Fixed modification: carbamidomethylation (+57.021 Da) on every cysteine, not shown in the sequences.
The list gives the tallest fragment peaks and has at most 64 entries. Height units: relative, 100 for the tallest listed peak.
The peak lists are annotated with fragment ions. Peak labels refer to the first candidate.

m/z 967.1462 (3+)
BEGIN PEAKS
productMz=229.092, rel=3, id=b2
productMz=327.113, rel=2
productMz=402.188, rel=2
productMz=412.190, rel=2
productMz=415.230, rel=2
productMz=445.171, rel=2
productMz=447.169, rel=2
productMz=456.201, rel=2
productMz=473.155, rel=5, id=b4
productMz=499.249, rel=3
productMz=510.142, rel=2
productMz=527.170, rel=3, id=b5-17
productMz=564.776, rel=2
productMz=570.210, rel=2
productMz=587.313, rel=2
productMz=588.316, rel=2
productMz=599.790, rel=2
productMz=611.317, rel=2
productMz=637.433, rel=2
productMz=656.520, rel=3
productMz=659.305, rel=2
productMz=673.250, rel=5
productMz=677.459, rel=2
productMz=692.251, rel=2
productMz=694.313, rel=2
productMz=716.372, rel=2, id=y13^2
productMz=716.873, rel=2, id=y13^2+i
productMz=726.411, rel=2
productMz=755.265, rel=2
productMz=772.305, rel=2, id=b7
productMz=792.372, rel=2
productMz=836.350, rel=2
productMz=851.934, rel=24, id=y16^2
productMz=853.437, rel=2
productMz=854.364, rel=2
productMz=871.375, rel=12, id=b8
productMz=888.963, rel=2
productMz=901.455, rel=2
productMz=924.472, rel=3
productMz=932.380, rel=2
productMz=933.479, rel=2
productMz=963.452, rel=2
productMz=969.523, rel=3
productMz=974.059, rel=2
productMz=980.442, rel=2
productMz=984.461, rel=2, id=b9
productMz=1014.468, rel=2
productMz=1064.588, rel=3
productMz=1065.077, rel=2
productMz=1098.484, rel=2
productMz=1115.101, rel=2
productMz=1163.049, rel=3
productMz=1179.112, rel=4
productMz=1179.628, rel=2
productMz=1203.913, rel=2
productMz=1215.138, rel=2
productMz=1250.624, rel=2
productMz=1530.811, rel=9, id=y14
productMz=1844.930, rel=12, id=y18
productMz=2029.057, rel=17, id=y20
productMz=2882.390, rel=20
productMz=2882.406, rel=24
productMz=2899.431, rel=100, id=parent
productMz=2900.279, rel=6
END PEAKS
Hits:
- NNDEAEVVLAAAGDVPTQEIMAASDKLK (confidence 90%)
Mods: none; Intensity explained: 56%; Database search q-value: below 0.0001; Measured neutral mass: 2898.417 Da

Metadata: Protease for the digest: trypsin.